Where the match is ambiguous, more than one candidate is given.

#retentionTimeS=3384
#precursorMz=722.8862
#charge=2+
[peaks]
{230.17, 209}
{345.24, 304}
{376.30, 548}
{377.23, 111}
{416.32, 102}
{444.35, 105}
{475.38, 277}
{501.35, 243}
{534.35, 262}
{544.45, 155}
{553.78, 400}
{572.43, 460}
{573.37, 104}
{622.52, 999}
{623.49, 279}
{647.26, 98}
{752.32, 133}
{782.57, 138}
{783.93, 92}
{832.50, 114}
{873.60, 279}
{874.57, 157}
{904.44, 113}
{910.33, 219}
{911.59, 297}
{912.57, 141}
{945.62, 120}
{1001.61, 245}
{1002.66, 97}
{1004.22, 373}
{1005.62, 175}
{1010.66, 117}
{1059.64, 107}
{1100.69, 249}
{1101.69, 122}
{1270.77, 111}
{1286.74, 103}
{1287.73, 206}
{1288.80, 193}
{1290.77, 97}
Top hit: (tmt)-DVGAPIEVMER (0.99)
PTMs: a TMT 6/10/11-plex tag on the N-terminus | Chemical formula: C59[13C]4H106N15[15N]O20S | Calculated mass: 1443.7595 Da | Error: -1.1 ppm | Source protein: Uncharacterized protein (PCAL00307_LOCUS2884, A0A7S3ZMB7)
Peak labels:
534.35  y4
873.60  y7
1001.61  y9
1100.69  y10
345.24  b1
444.35  b2
501.35  b3
572.43  b4
782.57  b6
911.59  b7
1010.66  b8
1270.77  b10
416.32  a2
544.45  a4
573.37  b4 M+1
874.57  y7 M+1
912.57  b7 M+1
1002.66  y9 M+1
1101.69  y10 M+1

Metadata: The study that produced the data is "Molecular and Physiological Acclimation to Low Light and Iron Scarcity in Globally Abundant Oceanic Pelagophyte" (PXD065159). Source species: Pelagomonas calceolata. The proteins were cleaved with trypsin. Instrument = LTQ Orbitrap Velos; fragmentation = CID. Expect fragment mass errors of up to 0.5 m/z.